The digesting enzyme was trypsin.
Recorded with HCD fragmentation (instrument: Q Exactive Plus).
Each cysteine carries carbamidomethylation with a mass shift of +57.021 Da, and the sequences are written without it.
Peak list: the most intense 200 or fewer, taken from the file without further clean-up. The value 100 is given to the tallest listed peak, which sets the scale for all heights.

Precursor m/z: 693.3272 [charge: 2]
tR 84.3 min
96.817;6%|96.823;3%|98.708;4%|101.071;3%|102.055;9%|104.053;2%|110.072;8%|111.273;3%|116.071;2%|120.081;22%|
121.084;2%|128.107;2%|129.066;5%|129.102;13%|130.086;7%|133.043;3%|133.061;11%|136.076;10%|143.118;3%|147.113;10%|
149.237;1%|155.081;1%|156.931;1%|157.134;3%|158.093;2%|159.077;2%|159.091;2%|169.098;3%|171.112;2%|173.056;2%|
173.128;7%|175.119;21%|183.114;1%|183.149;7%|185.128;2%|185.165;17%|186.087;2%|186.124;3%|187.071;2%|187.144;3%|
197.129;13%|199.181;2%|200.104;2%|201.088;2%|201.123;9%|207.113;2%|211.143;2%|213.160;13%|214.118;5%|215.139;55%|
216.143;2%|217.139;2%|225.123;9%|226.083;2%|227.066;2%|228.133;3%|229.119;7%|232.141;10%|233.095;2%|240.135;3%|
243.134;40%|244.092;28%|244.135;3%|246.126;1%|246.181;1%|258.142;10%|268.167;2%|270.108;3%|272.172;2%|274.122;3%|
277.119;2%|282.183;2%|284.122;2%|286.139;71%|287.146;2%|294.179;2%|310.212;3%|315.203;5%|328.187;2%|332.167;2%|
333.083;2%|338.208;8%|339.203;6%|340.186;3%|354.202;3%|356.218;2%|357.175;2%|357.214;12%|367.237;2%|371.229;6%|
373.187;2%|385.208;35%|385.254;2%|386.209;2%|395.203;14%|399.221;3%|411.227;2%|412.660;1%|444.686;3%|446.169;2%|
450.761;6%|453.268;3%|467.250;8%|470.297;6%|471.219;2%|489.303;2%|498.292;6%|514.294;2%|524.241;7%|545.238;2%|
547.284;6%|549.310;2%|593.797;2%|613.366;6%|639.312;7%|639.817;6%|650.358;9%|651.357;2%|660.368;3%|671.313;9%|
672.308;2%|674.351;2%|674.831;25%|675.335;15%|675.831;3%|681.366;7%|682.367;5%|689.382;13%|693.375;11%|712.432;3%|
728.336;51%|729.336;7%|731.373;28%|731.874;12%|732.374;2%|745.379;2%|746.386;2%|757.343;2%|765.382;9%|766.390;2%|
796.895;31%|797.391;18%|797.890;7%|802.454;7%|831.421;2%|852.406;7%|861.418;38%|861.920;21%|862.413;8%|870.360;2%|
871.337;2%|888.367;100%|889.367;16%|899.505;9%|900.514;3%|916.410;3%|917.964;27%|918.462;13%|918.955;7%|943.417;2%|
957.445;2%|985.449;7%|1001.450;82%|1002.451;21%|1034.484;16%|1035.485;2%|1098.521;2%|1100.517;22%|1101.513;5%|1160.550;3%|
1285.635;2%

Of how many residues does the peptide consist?
12 residues in total.

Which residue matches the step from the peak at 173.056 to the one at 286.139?
gap=113.083; residue=leucine or isoleucine (L/I); residue mass=113.084

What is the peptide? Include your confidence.
GDIVLCGFEYGR
Probability correct: 0.99
Alternative assignments: none found

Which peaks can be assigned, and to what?
* 175.12 = y1
* 232.14 = y2
* 395.20 = y3
* 524.24 = y4
* 671.31 = y5
* 728.34 = y6
* 888.37 = y7
* 444.69 = y7^2+
* 1001.45 = y8
* 1100.52 = y9
* 173.06 = b2
* 286.14 = b3
* 385.21 = b4
* 498.29 = b5
* 158.09 = y1-NH3
* 870.36 = y7-H2O
* 871.34 = y7-NH3
* 258.14 = a3
* 357.21 = a4
* 470.30 = a5
* 185.17 = IV-CO internal
* 201.12 = DI-CO internal
* 213.16 = IV internal
* 229.12 = DI internal
* 246.13 = LC-CO internal
* 274.12 = LC internal
* 277.12 = FE internal
* 328.19 = DIV internal
* 373.19 = VLC internal
* 102.06 = Imm-E
* 120.08 = Imm-F
* 133.04 = Imm-C(cam)
* 136.08 = Imm-Y
* 121.08 = Imm-F M+1
* 287.15 = b3 M+1
* 386.21 = b4 M+1
* 729.34 = y6 M+1
* 889.37 = y7 M+1
* 1002.45 = y8 M+1
* 1101.51 = y9 M+1

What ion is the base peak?
You are looking at y7 at m/z 888.367, which corresponds to the last 7 residues (CGFEYGR), charge 1+.